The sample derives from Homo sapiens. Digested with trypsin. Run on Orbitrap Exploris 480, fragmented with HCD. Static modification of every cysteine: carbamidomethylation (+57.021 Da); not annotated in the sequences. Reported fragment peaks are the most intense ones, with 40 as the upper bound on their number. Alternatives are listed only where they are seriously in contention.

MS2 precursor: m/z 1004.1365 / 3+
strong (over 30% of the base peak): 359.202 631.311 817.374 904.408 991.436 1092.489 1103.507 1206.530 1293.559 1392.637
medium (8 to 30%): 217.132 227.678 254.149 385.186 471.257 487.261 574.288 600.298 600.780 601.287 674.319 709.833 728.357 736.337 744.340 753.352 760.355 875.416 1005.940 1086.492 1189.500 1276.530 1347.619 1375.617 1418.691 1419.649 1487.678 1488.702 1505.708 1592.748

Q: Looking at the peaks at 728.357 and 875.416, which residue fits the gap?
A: Observed 147.059, residue mass 147.068, matched to phenylalanine (F).

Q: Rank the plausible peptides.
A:
  LSAAQEQFGGNPFASLVSNTSSGEGSQPSR (very strong)

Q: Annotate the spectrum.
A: 254.149 = b3-H2O | 359.202 = y3 | 471.257 = b5 | 487.261 = y4 | 574.288 = y5 | 600.298 = b6 | 631.311 = y6 | 728.357 = b7 | 753.352 = y15²⁺ | 760.355 = y7 | 817.374 = y8 | 875.416 = b8 | 904.408 = y9 | 991.436 = y10 | 1086.492 = b11-NH3 | 1092.489 = y11 | 1103.507 = b11 | 1189.500 = y12-NH3 | 1206.530 = y12 | 1276.530 = y13-NH3 | 1293.559 = y13 | 1347.619 = b13 | 1375.617 = y14-NH3 | 1392.637 = y14 | 1418.691 = b14 | 1487.678 = b15-H2O | 1505.708 = b15 | 1592.748 = y16

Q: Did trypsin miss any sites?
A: No, none.

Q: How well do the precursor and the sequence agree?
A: The calculated value is m/z 1004.1427, and the resulting error is -6.2 ppm.